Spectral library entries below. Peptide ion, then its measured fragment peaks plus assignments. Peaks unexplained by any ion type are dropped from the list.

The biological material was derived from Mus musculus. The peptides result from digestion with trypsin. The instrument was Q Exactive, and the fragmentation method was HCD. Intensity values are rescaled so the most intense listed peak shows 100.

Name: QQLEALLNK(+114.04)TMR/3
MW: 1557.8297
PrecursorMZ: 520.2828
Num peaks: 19
175.1181 46 y1
240.0974 39 b2-NH3
306.1585 26 y2
314.1685 29 int LEA
325.1793 8 y4++
353.1808 10 b3-NH3
382.1950 12 y5++
407.2047 64 y3
438.7393 11 y6++
470.2706 10 int LNK(+114.04)
481.2366 10 b4-H2O
482.2227 8 b4-NH3
552.2754 43 b5-H2O
649.3404 43 y4
665.3568 40 b6-H2O
746.3615 14 y5-NH3
763.3839 100 y5
859.4406 10 y6-NH3
876.4656 50 y6
P(correct): 0.99

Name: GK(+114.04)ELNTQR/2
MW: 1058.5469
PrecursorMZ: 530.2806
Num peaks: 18
86.0969 2 imm. L/I
175.1190 16 y1
282.1560 2 b2-H2O
283.1390 4 b2-NH3
300.1658 17 b2
303.1763 6 y2
372.1880 3 y6-NH3++
404.2246 10 y3
429.2082 10 b3
492.7651 2 y7-H2O++
493.2551 2 y7-NH3++
501.7714 15 y7++
518.2675 20 y4
521.7675 2 precursor-NH3++
631.3529 42 y5
742.3800 8 y6-H2O
743.3653 2 y6-NH3
760.3942 100 y6
P(correct): 0.99

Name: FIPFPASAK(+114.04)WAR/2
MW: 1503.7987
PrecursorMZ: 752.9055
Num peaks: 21
120.0805 29 imm. F
141.1018 5 int PA-CO
169.0965 4 int PA
175.1188 7 y1
217.1329 56 int PF-CO
233.1636 28 a2
245.1280 32 int PF
246.1554 3 y2
261.1593 12 b2
358.2127 3 b3
491.7621 4 y8-H2O++
500.7686 88 y8++
574.3000 11 y9++
622.8251 8 y10++
623.3262 12 y10++ isotope
745.3995 3 y5
832.4403 12 y6
903.4677 12 y7
1000.5295 100 y8
1147.5862 7 y9
1244.6471 34 y10
P(correct): 0.99

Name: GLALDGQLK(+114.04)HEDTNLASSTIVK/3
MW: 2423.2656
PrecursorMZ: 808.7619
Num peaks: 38
171.1126 86 b2
185.1286 11 int LA
228.1347 3 int NL
229.1186 3 int LD
242.1495 100 b3
246.1812 19 y2
286.1377 3 int LDG
300.1548 9 int ALD
301.1160 5 int DGQ
327.2381 10 a4
355.2348 3 b4
357.1757 3 int ALDG
359.2639 4 y3
414.1995 3 int LDGQ
470.2617 3 b5
547.3464 11 y5
634.3761 23 y6
705.4130 43 y7
707.8586 14 y13++
818.4996 17 y8
828.9291 23 y14++
860.4373 5 b15++
885.4670 20 y15++
932.5323 10 y9
940.9899 4 y16-NH3++
969.0134 5 y17-H2O++
969.4958 5 y17-NH3++
978.0120 50 y17++
1026.5237 13 y18-H2O++
1033.5808 10 y10
1035.5284 91 y18++
1083.0514 5 y19-H2O++
1083.5667 4 y19-NH3++
1092.0648 39 y19++
1127.5881 41 y20++
1148.6106 13 y11
1277.6486 16 y12
1414.7296 23 y13
P(correct): 0.99

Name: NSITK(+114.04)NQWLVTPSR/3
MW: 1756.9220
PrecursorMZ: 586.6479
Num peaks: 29
159.0912 41 imm. W
173.1279 8 int SI-CO
174.0868 18 a2
175.1189 11 y1
184.0709 4 b2-H2O
201.1233 3 int SI
202.0818 27 b2
215.1376 2 int IT
243.1074 3 int NQ
262.1518 2 y2
272.1766 2 int WL-CO
297.1552 14 b3-H2O
300.1675 2 int WL
315.1656 12 b3
342.1753 10 y3-NH3
344.1924 3 int TK(+114.04)
359.2029 37 y3
458.2312 3 int TK(+114.04)N
460.2502 57 y4
484.7636 2 y8-H2O++
485.2476 3 int K(+114.04)NQ
541.3104 3 y5-H2O
559.3184 100 y5
658.3453 3 b5
672.4020 74 y6
722.3859 3 y11++
858.4814 27 y7
900.4469 4 b7
986.5370 6 y8
P(correct): 0.99

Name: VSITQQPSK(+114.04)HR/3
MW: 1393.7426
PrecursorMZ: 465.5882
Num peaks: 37
101.0713 13 imm. Q
159.1128 25 a2
173.1283 18 int SI-CO
175.1186 11 y1
187.1078 18 b2
187.1440 4 int IT-CO
197.1282 1 int IT-H2O
201.1232 12 int SI
212.1030 4 int TQ-H2O
215.1391 4 int IT
230.1135 23 int TQ
257.1252 6 int QQ
282.1821 3 b3-H2O
312.1775 8 y2
358.1715 9 int TQQ
369.7036 10 y5++
424.7265 5 y6-H2O++
425.2192 13 y6-NH3++
430.2309 2 int SITQ
488.7552 9 y7-H2O++
489.2513 18 y7-NH3++
497.7628 5 y7++
539.7723 6 y8-NH3++
548.2866 36 y8++
554.3153 1 y3
604.8282 13 y9++
639.8339 5 y10-NH3++
641.3445 6 y4
648.3438 25 y10++
720.3862 1 y5-H2O
721.3743 2 y5-NH3
738.3998 100 y5
848.4443 2 y6-H2O
849.4290 5 y6-NH3
866.4585 24 y6
977.4875 2 y7-NH3
1095.5732 6 y8
P(correct): 0.99